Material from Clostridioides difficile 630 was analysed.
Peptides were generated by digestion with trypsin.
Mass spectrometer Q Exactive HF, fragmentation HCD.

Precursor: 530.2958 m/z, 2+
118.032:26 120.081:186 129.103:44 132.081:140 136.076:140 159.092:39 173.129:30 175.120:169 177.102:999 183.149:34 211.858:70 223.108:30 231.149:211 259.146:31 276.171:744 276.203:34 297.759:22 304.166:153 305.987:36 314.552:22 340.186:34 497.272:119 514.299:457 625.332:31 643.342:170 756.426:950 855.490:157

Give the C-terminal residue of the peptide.
Arginine, i.e. R.

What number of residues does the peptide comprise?
It has 8 residues.

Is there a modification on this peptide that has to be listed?
Affirmative: carbamidomethylation on the N-terminus.

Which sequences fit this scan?
(+57.02)-FVIEPLER, highly likely, 90%

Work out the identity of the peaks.
120.081 immonium F, 175.120 y1, 177.102 a1, 276.171 a2, 304.166 b2, 340.186 internal-IEP, 497.272 y4-NH3, 514.299 y4, 625.332 b5-H2O, 643.342 b5, 756.426 b6, 855.490 y7

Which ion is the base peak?
m/z 177.102 represents a1, namely the first residue (F), charge 1+, minus CO.